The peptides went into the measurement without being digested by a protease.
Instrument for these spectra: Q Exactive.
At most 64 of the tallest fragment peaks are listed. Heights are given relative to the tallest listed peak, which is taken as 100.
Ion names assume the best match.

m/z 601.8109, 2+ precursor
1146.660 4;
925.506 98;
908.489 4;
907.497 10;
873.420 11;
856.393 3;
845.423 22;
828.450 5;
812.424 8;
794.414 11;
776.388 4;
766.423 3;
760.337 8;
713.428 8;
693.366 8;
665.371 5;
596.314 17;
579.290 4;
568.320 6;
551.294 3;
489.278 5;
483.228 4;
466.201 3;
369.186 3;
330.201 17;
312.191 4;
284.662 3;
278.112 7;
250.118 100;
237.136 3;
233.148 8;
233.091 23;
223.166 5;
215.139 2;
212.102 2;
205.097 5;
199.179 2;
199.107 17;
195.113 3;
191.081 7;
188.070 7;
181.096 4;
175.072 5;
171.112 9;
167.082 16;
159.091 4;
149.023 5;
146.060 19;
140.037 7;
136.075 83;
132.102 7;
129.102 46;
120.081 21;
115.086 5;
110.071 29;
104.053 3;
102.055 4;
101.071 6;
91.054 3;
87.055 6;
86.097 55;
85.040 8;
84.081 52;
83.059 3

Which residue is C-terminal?
Leucine or isoleucine, i.e. L/I.

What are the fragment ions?
132.10 y1; 233.15 y2; 330.20 y3; 713.43 y6; 828.45 y7; 925.51 y8; 278.11 b2; 760.34 b6; 873.42 b7; 215.14 y2-H2O; 312.19 y3-H2O; 907.50 y8-H2O; 908.49 y8-NH3; 856.39 b7-NH3; 87.06 a1; 250.12 a2; 845.42 a7; 171.11 internal PT-CO; 181.10 internal PT-H2O; 199.11 internal PT; 369.19 internal PDR; 483.23 internal PDRN; 596.31 internal PDRNL; 693.37 internal PDRNLP; 86.10 immonium L/I; 136.08 immonium Y

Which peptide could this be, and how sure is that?
NYPDRNLPTI [very high, 99%]

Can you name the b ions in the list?
b2, b6 and b7.

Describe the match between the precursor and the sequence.
The calculated m/z comes out at 601.8118, for an error of -1.6 ppm.

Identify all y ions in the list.
y1, y2, y3, y6, y7 and y8.